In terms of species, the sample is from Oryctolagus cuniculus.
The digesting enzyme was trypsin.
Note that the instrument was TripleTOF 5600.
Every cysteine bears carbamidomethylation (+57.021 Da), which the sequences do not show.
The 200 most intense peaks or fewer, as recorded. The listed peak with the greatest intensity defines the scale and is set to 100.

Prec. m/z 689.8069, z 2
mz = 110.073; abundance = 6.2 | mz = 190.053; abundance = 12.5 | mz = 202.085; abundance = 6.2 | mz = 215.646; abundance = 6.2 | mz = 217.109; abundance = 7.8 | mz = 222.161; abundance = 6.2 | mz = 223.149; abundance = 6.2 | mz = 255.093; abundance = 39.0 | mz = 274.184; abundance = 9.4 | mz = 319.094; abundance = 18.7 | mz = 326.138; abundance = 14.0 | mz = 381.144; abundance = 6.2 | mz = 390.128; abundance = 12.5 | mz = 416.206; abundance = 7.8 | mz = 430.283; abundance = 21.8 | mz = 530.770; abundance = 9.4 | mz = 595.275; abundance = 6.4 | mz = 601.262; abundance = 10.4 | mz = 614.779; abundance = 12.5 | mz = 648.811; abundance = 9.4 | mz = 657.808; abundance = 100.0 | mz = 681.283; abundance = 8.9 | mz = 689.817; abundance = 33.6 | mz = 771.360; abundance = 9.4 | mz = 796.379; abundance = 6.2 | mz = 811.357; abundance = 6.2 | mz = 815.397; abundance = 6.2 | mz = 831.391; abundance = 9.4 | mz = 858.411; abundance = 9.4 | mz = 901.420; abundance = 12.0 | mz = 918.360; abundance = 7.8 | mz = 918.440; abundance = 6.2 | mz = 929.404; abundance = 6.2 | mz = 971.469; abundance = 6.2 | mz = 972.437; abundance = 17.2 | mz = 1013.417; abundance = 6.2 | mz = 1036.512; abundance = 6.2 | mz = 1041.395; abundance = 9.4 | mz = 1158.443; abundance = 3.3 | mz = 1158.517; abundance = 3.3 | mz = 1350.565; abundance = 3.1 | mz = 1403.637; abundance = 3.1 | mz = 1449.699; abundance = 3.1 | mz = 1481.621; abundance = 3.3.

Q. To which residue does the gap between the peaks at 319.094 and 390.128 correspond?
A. The residue mass of alanine (A) is 71.037, which matches the gap of 71.034.

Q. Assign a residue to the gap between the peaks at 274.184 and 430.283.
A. The residue mass of arginine (R) is 156.101, which matches the gap of 156.099.

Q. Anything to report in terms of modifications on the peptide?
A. Modified: yes (acetylation on the N-terminus and oxidation on M1).

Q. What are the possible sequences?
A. [+42.0106]-M[+15.9949]EAASGGGDDRVR - secure

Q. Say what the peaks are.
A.
430.283: y3
319.094: b2
972.437: y10-NH3
190.053: b1
390.128: b3
901.420: y9-NH3
274.184: y2
530.770: y11(2+)
831.391: y8
681.283: p-NH3(2+)
416.206: y8(2+)
595.275: y12(2+)
918.440: y9
971.469: y10-H2O

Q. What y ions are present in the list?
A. y2, y3, y8, y9, y11 and y12.

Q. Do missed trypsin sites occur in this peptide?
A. Yes, 1; the enzyme did not cut after R11.